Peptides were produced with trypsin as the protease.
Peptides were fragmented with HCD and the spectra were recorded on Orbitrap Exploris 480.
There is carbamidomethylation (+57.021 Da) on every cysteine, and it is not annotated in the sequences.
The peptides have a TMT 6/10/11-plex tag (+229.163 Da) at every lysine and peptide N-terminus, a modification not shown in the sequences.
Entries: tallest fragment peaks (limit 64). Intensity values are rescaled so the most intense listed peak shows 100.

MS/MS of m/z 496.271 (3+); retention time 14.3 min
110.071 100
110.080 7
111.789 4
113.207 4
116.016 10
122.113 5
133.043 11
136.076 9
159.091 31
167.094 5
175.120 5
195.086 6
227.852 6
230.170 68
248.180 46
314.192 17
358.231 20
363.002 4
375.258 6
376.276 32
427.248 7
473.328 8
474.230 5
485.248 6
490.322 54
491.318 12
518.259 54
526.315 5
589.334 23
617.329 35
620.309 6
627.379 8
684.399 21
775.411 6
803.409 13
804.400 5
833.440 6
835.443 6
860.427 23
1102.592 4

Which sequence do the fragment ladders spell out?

The uncharged mass of the precursor at m/z 496.271 (3+) is 1485.791 Da.

y series read C-terminus first; origin at water plus a proton (19.018):
y1 376.276: +357.258 = K(+229.16)
y2 490.322: +114.046 = N
y3 627.379: +137.057 = H
y4 684.399: +57.020 = G
End of the y ladder to MH+: 802.40 = a gap, not read here

b-ion ladder, read starting at the N-terminus, from a single proton (1.007):
b1 358.231: +357.224 = Q with the terminal +229.16
b2 518.259: +160.028 = C(+57.02)
b3 617.329: +99.070 = V
b4 803.409: +186.080 = W
b5 860.427: +57.018 = G
Subtract the last b ion from the whole peptide (MH+, less water): 608.36 = a gap, not read here

QCVWGHNK matches; calculated mass 1485.792 Da.

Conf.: very strong
What each peak is:
ion	m/z
H immonium	110.071
cleaved tag	230.170
b2	518.259
y2	490.322
b3	617.329
y1	376.276
W immonium	159.091
a3	589.334
b5	860.427
y4	684.399
b1	358.231
y3++	314.192
b4	803.409
C(cam) immonium	133.043
y3	627.379
a4	775.411
int. GH	195.086
int. GH-CO	167.094